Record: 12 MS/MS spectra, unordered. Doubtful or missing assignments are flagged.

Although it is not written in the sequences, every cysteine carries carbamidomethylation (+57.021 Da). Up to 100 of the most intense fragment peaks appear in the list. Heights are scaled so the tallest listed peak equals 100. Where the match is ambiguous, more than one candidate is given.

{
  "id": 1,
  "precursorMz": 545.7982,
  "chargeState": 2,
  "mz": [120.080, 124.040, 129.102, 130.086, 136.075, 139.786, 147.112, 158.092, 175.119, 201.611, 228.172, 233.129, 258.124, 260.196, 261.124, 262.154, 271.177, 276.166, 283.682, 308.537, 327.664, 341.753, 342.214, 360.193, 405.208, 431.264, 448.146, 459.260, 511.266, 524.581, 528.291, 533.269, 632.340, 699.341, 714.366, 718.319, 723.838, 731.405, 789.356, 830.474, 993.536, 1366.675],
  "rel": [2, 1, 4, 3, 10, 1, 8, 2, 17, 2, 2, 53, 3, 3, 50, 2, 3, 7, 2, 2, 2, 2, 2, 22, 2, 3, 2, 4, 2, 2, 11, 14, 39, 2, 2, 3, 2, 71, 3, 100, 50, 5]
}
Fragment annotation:
  175.119 y1 +R
  276.166 y2 +T
  405.208 y3 +E
  533.269 y4 +Q
  632.340 y5 +V
  731.405 y6 +V
  830.474 y7 +V
  993.536 y8 +Y
  261.124 b2 +PY
  360.193 b3 +V
  459.260 b4 +V
  158.092 y1-NH3
  233.129 a2
  431.264 a4
  136.075 imm(Y)
Rank 1: PYVVVQETR, probability 99%
Backbone bonds with an ion: 8 of 8

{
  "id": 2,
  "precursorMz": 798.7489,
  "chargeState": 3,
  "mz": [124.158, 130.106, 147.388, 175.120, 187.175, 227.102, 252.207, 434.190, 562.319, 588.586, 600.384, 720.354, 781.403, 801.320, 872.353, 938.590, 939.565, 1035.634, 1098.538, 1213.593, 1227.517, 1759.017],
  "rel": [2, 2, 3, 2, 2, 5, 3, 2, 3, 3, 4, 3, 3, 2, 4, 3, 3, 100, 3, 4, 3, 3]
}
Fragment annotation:
  175.120 y1 +R
  600.384 y6
  938.590 y9 +PQL
  1035.634 y10 +P
  801.320 b8
  872.353 b9 +A
  1227.517 b13-H2O
Rank 1: LAEGDGEEASSQALPPQLVAAAIR as its M+1 isotope, probability 90%
Backbone bonds with an ion: 6 of 23

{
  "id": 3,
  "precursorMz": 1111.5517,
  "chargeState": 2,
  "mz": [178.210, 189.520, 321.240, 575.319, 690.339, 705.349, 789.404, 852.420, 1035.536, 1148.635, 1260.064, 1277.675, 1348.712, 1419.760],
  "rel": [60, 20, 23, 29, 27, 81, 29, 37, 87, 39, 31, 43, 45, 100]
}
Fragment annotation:
  575.319 y5
  690.339 y6 +D
  789.404 y7 +V
  1035.536 y9 +FV
  1148.635 y10 +I
  1277.675 y11 +E
  1348.712 y12 +A
  1419.760 y13 +A
Rank 1: LTEEDSQAAEIFVVDTGELR, probability 90%
Backbone bonds with an ion: 8 of 19

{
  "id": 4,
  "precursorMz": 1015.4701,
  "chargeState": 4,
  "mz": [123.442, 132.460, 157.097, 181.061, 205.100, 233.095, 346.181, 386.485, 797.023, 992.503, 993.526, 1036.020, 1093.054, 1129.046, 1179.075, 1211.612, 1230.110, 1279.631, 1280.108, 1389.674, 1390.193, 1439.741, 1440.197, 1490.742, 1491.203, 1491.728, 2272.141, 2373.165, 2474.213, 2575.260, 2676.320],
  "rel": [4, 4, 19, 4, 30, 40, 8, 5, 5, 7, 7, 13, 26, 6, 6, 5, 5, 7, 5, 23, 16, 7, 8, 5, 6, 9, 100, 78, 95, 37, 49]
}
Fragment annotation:
  992.503 y17²⁺
  1036.020 y18²⁺ +S
  1093.054 y19²⁺ +N
  2272.141 y20 +S
  2373.165 y21 +T
  2474.213 y22 +T
  2575.260 y23 +T
  2676.320 y24 +T
  233.095 b2 +TM
  346.181 b3 +I
  1279.631 y23-NH3²⁺
  205.100 a2
  157.097 GV internal
Rank 1: TMISDSN(deam)GDGTTTTTTTTSNSTTENILEHSREEGVITR, probability 50% / TMISDSNGDGTTTTTTTTSN(deam)STTENILEHSREEGVITR, probability 40%

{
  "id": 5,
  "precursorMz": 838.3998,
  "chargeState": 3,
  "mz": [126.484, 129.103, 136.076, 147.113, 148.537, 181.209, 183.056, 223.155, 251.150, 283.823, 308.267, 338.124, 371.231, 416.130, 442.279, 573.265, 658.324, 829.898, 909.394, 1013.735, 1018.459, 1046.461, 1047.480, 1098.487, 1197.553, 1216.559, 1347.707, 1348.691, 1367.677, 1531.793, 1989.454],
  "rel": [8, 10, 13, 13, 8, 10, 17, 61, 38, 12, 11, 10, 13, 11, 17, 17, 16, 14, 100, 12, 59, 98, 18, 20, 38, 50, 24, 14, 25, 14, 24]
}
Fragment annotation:
  147.113 y1 +K
  1098.487 y9
  1197.553 y10 +V
  1367.677 y12 +AV
  251.150 b2 +HI
  909.394 b8
  1046.461 b9 +H
  573.265 b10²⁺ +V
  1216.559 b11 +A
  658.324 b12²⁺ +V
  129.103 y1-H2O
  223.155 a2
  1018.459 a9
  371.231 AVVT internal
  136.076 imm(Y)
Rank 1: HIEEGLDDHVAVVTDLTENYDK as its M+1 isotope, probability 90%
Backbone bonds with an ion: 8 of 21

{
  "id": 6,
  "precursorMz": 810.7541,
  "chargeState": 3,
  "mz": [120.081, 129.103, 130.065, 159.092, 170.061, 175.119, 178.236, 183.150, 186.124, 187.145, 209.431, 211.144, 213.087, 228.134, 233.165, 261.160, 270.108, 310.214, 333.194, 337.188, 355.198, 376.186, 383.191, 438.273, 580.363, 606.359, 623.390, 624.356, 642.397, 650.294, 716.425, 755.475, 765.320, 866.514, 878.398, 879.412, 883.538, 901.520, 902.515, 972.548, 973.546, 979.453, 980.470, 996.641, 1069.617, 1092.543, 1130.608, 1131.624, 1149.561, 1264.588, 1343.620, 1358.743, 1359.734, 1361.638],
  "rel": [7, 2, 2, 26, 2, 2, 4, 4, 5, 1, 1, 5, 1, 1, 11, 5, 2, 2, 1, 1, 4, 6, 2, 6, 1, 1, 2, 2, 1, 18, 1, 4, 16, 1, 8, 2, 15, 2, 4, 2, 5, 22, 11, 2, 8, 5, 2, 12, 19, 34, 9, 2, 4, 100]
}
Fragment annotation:
  175.119 y1 +R
  650.294 y5
  765.320 y6 +D
  878.398 y7 +I
  979.453 y8 +T
  1092.543 y9 +I
  1149.561 y10 +G
  1264.588 y11 +N(deam)
  1361.638 y12 +P
  261.160 b2 +LF
  755.475 b7
  883.538 b8 +Q
  1069.617 b9 +W
  1343.620 y12-H2O
  879.412 y15-NH3²⁺
  866.514 b8-NH3
  233.165 a2
  183.150 PI-CO internal
  186.124 GK internal
  211.144 PI internal
  213.087 PN(deam) internal
  228.134 VQ internal
  270.108 PN(deam)G internal
  310.214 PIV internal
  333.194 FGK internal
  383.191 PN(deam)GI internal
  438.273 PIVQ internal
  120.081 imm(F)
  159.092 imm(W)
Rank 1: LFGKPIVQWPN(deam)GITIDQMSER, probability 90%
Backbone bonds with an ion: 12 of 20

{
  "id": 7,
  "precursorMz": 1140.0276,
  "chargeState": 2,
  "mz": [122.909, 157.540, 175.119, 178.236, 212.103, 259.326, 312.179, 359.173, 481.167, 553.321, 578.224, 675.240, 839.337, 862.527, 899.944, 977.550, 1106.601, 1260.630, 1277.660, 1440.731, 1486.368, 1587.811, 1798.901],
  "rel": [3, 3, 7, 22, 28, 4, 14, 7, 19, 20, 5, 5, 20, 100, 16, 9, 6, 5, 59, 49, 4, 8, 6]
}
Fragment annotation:
  175.119 y1 +R
  312.179 y2 +H
  553.321 y4 +QI
  862.527 y7 +PLV
  977.550 y8 +D
  1106.601 y9 +E
  1277.660 y11 +GN
  1440.731 y12 +Y
  1587.811 y13 +F
  1798.901 y15 +PN
  899.944 y15²⁺
  481.167 b5
  578.224 b6 +P
  839.337 b8 +NF
  1260.630 y11-NH3
  675.240 b7-NH3
  212.103 PN internal
  359.173 PNF internal
Rank 1: DN(-nh3)GPNPNFYGNEDPLVQIHR, probability 35% / DNGPN(-nh3)PNFYGNEDPLVQIHR, probability 35%

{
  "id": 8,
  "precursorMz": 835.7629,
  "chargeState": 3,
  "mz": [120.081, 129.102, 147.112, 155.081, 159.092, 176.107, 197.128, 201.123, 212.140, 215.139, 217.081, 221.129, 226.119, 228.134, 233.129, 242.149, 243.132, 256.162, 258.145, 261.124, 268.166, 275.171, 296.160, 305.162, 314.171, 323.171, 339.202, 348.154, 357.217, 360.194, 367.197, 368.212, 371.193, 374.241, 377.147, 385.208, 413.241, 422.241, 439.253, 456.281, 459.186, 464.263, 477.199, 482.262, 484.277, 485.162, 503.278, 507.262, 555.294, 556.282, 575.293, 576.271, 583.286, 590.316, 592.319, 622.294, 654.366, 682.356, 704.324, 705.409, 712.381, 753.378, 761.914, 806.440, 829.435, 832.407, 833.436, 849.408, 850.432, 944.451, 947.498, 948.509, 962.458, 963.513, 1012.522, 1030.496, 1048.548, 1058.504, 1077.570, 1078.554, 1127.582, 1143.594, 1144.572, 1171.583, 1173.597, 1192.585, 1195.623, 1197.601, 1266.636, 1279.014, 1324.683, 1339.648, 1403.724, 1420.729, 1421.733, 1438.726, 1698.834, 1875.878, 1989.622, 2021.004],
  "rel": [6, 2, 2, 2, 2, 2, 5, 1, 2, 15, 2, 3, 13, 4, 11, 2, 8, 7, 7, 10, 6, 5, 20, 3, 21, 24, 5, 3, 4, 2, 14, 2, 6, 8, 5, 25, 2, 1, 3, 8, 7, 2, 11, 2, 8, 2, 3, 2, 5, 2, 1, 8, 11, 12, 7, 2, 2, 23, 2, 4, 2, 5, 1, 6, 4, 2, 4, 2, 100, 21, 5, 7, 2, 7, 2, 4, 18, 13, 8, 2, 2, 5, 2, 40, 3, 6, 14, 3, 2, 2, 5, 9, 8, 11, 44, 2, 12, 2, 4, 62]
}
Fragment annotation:
  147.112 y1 +K
  275.171 y2 +Q
  374.241 y3 +V
  503.278 y4 +E
  590.316 y5 +S
  753.378 y6 +Y
  850.432 y7 +P
  963.513 y8 +L
  482.262 y8²⁺
  1077.570 y9 +N
  1192.585 y10 +D
  1339.648 y11 +F
  1438.726 y12 +V
  1698.834 y14 +PY
  2021.004 y17 +PPQ
  243.132 b2 +EL
  314.171 b3 +A
  385.208 b4 +A
  484.277 b5 +V
  806.440 b8 +PPQ
  129.102 y1-H2O
  258.145 y2-NH3
  357.217 y3-NH3
  296.160 b3-H2O
  367.197 b4-H2O
  1048.548 b10-H2O
  215.139 a2
  456.281 a5
  829.435 precursor-H2O³⁺
  197.128 VP internal
  217.081 SE internal
  226.119 PQ internal
  228.134 NL internal
  233.129 PY-CO internal
  242.149 AAV internal
  261.124 PY internal
  268.166 AVP internal
  323.171 PPQ internal
  339.202 AAVP internal
  348.154 PYS internal
  360.194 PYV internal
  377.147 FDN internal
  422.241 VPPQ internal
  477.199 PYSE internal
  507.262 PYVF internal
  583.286 PPQPY internal
  682.356 PPQPYV internal
  704.324 PYSEVQ internal
  120.081 imm(F)
Rank 1: ELAAVPPQPYVFDNLPYSEVQK as its M+1 isotope, probability 99%
Backbone bonds with an ion: 17 of 21

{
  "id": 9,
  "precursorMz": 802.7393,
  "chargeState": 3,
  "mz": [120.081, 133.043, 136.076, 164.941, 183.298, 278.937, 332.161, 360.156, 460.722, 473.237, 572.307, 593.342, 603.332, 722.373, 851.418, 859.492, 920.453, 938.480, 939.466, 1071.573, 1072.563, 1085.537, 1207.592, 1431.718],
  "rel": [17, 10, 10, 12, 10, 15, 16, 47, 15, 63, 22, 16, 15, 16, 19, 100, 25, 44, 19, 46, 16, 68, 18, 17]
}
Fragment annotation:
  859.492 y8
  1207.592 y11 +TSC
  593.342 b5
  722.373 b6 +E
  851.418 b7 +E
  1085.537 b9 +SF
  920.453 b8-H2O
  460.722 b8-H2O²⁺
  120.081 imm(F)
  133.043 imm(C(cam))
Rank 1: REPPIEESFLTSCPVTNTLSK as its M+1 isotope, probability 90%
Backbone bonds with an ion: 6 of 20

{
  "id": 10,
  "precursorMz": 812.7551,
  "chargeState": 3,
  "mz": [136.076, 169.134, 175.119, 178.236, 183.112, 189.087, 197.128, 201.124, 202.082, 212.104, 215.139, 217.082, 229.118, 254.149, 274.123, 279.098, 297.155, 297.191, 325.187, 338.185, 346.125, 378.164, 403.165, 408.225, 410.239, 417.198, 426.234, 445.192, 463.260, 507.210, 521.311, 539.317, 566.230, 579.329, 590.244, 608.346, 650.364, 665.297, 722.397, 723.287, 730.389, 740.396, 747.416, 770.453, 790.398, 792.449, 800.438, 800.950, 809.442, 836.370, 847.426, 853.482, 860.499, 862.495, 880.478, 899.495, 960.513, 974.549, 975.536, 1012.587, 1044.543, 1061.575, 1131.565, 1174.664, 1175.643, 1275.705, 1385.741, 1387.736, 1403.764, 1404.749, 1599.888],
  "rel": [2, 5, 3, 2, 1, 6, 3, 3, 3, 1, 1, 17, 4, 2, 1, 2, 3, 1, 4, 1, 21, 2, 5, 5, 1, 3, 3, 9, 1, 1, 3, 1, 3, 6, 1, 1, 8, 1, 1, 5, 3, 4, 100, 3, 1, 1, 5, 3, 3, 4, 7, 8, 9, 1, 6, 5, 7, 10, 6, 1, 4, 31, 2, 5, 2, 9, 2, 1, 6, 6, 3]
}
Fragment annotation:
  175.119 y1 +R
  338.185 y2 +Y
  579.329 y5 +GAL
  650.364 y6 +A
  747.416 y7 +P
  860.499 y8 +L
  974.549 y9 +N
  1061.575 y10 +S
  1174.664 y11 +L
  1275.705 y12 +T
  1403.764 y14 +GA
  1599.888 y16 +PV
  800.438 y16²⁺
  740.396 y21³⁺
  217.082 b2 +SE
  346.125 b3 +E
  445.192 b4 +V
  723.287 b6 +YD
  836.370 b7 +I
  730.389 y7-NH3
  1044.543 y10-NH3
  1385.741 y14-H2O
  590.244 b5-H2O
  189.087 a2
  417.198 a4
  169.134 PV-CO internal
  183.112 LS-H2O internal
  197.128 PV internal
  201.124 LS internal
  202.082 SN internal
  215.139 TL internal
  229.118 EV internal
  254.149 PVG internal
  279.098 YD internal
  297.155 PAGA internal
  325.187 NLP internal
  378.164 VYD internal
  410.239 PAGAL internal
  426.234 PVGAT internal
  507.210 EVYD internal
  539.317 PVGATL internal
  136.076 imm(Y)
Rank 1: SEEVYDIPVGATLSNLPAGALYR as its M+1 isotope, probability 99%
Backbone bonds with an ion: 16 of 22

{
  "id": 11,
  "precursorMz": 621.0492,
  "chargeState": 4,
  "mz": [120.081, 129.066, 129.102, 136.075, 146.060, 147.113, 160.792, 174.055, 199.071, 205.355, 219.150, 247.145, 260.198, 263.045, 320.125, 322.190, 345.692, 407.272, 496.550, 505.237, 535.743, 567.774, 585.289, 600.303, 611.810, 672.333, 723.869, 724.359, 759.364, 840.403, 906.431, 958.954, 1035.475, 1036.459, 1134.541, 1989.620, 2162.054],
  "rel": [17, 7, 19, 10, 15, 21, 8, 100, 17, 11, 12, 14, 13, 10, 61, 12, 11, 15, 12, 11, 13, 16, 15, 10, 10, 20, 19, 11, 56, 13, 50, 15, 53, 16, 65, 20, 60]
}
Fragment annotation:
  147.113 y1 +K
  672.333 y6
  759.364 y7 +S
  906.431 y8 +F
  1035.475 y9 +E
  1134.541 y10 +V
  567.774 y10²⁺
  840.403 y15²⁺
  2162.054 y19
  320.125 b2 +TW(diox)
  1036.459 b8
  129.102 y1-H2O
  219.150 VF-CO internal
  247.145 VF internal
  120.081 imm(F)
Rank 1: TW(diox)VFVHSM(ox)PTIVEFSHETASK, probability 40%

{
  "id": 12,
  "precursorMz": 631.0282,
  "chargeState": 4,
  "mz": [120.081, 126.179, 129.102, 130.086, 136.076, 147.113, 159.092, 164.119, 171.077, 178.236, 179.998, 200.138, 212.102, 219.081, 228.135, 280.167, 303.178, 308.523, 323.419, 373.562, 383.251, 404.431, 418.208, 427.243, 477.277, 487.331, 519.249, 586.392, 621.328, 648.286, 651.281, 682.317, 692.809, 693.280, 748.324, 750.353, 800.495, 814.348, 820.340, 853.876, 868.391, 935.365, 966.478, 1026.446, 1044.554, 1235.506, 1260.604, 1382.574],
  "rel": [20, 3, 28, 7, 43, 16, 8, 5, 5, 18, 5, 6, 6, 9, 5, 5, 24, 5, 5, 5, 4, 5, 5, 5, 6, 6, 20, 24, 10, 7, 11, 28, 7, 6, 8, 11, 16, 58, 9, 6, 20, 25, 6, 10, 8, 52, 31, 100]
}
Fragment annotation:
  147.113 y1 +K
  519.249 y4 +DQE
  648.286 y5 +E
  820.340 y7 +GD
  935.365 y8 +D
  1235.506 y11 +GDK
  1382.574 y12 +F
  748.324 y13²⁺ +I
  853.876 y15²⁺ +PN
  651.281 b5
  814.348 b6 +Y
  129.102 y1-H2O
  130.086 y1-NH3
  219.081 a2
  212.102 PN internal
  228.135 NI internal
  120.081 imm(F)
  136.076 imm(Y)
Rank 1: DMKFEYPNIFGDKDGDEDQEK as its M+1 isotope, probability 99%
Backbone bonds with an ion: 10 of 20

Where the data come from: Species listed for the study: Spodoptera frugiperda and Trichoplusia ni. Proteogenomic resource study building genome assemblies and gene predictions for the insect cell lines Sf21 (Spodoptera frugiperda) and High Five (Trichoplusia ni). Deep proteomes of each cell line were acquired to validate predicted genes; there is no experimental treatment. The digestion used trypsin. Charge deconvolution was applied to those fragments whose charge was readable.